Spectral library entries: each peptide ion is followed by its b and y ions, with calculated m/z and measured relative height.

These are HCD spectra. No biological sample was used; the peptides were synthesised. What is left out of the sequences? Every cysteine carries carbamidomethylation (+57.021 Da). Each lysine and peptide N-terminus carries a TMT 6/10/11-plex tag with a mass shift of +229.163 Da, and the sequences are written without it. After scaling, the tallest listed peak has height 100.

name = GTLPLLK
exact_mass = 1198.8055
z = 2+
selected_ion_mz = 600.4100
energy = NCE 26
287.192  9 "b1"; 376.276  27 "y1"; 388.239  17 "b2"; 489.360  8 "y2"; 501.323  79 "b3"; 699.497  100 "y4"; 711.460  10 "b5"; 812.581  14 "y5"
824.544  14 "b6"; 913.628  8 "y6"

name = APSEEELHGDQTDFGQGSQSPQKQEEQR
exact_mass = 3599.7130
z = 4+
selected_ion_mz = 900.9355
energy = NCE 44
175.119  25 "y1"; 301.207  77 "b1"; 303.178  30 "y2"; 398.260  4 "b2"; 432.220  12 "y3"; 485.292  14 "b3"; 523.793  1 "y6(2+)"; 561.263  7 "y4"
561.785  4 "b8(2+)"; 614.335  48 "b4"; 636.349  7 "y8(2+)"; 647.809  10 "b10(2+)"; 679.865  3 "y9(2+)"; 689.321  8 "y5"; 711.839  2 "b11(2+)"; 743.377  65 "b5"
787.410  2 "y11(2+)"; 819.876  5 "b13(2+)"; 872.420  100 "b6"; 908.461  3 "y14(2+)"; 981.995  3 "y15(2+)"; 985.504  34 "b7"; 1046.579  4 "y6"; 1122.563  3 "b8"
1271.691  12 "y8"; 1358.723  6 "y9"; 1630.835  3 "y12"

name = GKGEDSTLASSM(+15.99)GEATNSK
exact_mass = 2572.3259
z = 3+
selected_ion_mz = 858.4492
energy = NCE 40
287.192  4 "b1"; 322.728  2 "b2(2+)"; 376.276  37 "y1"; 415.760  11 "b4(2+)"; 463.308  38 "y2"; 473.274  100 "b5(2+)"; 516.790  31 "b6(2+)"; 567.314  78 "b7(2+)"
577.351  41 "y3"; 623.856  56 "b8(2+)"; 644.450  6 "b2"; 659.374  45 "b9(2+)"; 678.398  41 "y4"; 701.471  2 "b3"; 702.890  13 "b10(2+)"; 746.406  5 "b11(2+)"
749.435  38 "y5"; 830.514  6 "b4"; 878.478  9 "y6"; 935.500  29 "y7"; 945.541  27 "b5"; 1032.573  11 "b6"; 1133.620  17 "b7"; 1246.704  14 "b8"
1256.599  2 "y10"; 1317.741  10 "b9"; 1404.773  3 "b10"; 1491.806  3 "b11"

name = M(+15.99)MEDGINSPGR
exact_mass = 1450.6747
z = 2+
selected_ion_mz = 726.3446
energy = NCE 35
175.119  23 "y1"; 232.140  2 "y2"; 329.193  24 "y3"; 377.206  2 "b1"; 416.225  10 "y4"; 508.246  3 "b2"; 530.268  8 "y5"; 637.289  3 "b3"
643.352  2 "y6"; 700.374  100 "y7"; 752.316  9 "b4"; 809.337  6 "b5"; 815.401  13 "y8"; 922.421  5 "b6"; 944.443  10 "y9"; 1036.464  3 "b7"
1075.484  4 "y10"; 1123.496  3 "b8"

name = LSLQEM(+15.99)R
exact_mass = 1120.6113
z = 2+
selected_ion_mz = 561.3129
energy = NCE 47
175.119  80 "y1"; 322.154  7 "y2"; 343.254  60 "b1"; 430.286  100 "b2"; 543.370  70 "b3"; 671.429  57 "b4"; 800.472  24 "b5"

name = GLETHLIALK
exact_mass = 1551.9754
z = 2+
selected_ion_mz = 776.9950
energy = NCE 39
287.192  29 "b1"; 376.276  100 "y1"; 384.216  22 "b5(2+)"; 400.276  34 "b2"; 440.758  11 "b6(2+)"; 462.316  2 "y6(2+)"; 489.360  45 "y2"; 497.300  2 "b7(2+)"
529.318  67 "b3"; 532.819  5 "b8(2+)"; 560.397  72 "y3"; 630.366  48 "b4"; 673.481  49 "y4"; 767.425  83 "b5"; 786.565  31 "y5"; 880.509  57 "b6"
923.624  15 "y6"; 993.593  28 "b7"; 1024.672  9 "y7"; 1064.630  23 "b8"; 1153.714  3 "y8"; 1177.714  6 "b9"

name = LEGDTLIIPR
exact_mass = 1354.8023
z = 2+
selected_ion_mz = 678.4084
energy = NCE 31
175.119  14 "y1"; 272.172  40 "y2"; 343.254  32 "b1"; 385.256  10 "y3"; 472.297  26 "b2"; 498.340  3 "y4"; 529.318  3 "b3"; 611.424  5 "y5"
644.345  97 "b4"; 712.472  100 "y6"; 745.393  17 "b5"; 827.499  4 "y7"; 858.477  47 "b6"; 884.520  34 "y8"; 971.561  71 "b7"; 1013.563  38 "y9"
1084.645  60 "b8"; 1181.698  4 "b9"

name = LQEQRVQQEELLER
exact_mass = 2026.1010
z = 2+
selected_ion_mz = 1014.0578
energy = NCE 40
175.119  100 "y1"; 304.162  11 "y2"; 343.254  38 "b1"; 417.246  8 "y3"; 471.313  31 "b2"; 530.330  32 "y4"; 556.325  3 "b7(2+)"; 600.355  28 "b3"
620.354  5 "b8(2+)"; 650.354  2 "y10(2+)"; 659.372  21 "y5"; 684.875  19 "b9(2+)"; 714.384  13 "y11(2+)"; 728.414  17 "b4"; 749.397  49 "b10(2+)"; 788.415  6 "y6"
805.939  15 "b11(2+)"; 842.934  2 "y13(2+)"; 862.481  8 "b12(2+)"; 884.515  8 "b5"; 916.473  5 "y7"; 927.002  9 "b13(2+)"; 1044.532  8 "y8"; 1111.642  5 "b7"
1143.600  15 "y9"; 1239.701  4 "b8"; 1368.743  10 "b9"; 1497.786  11 "b10"; 1610.870  2 "b11"; 1852.997  7 "b13"

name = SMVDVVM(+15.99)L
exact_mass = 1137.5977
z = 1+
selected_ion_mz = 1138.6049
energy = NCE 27
279.137  3 "y2"; 317.202  5 "b1"; 378.206  2 "y3"; 448.243  14 "b2"; 547.311  30 "b3"; 662.338  82 "b4"; 761.406  78 "b5"; 860.475  100 "b6"
1007.510  27 "b7"